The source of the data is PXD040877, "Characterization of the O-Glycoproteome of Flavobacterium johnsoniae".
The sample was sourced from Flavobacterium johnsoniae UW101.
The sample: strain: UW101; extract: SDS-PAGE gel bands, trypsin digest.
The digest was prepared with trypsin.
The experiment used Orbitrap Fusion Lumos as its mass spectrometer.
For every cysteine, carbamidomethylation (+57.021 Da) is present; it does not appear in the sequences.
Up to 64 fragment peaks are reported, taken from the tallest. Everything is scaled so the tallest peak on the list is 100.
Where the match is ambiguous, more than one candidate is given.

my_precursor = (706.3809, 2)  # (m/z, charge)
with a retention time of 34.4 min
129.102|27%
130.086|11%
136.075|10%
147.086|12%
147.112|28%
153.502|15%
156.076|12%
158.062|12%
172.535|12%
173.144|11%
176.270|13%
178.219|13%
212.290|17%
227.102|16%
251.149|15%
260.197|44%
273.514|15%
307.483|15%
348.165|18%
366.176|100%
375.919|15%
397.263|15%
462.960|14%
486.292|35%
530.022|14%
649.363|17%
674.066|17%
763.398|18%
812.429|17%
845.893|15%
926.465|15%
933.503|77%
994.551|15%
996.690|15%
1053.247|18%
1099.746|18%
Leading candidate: LDHLGIYNPELK, high, 99%
Elemental formula: C65H102N16O19; Calculated mass: 1410.7507 Da; Error: -2.5 ppm; Protein match: NLP/P60 protein dipeptidyl peptidase VI (Fjoh_4613, A5FB09); Position in protein: 229-240; Species: Flavobacterium johnsoniae; Observed mass: 1410.747 Da
Annotated peaks:
- y1-H2O, 129.102
- y1-NH3, 130.086
- immonium Y, 136.075
- y1, 147.112
- int PE, 227.102
- int HL, 251.149
- y2, 260.197
- b3-H2O, 348.165
- b3, 366.176
- y4, 486.292
- b6, 649.363
- y6, 763.398
- b7, 812.429
- b8, 926.465
- y8, 933.503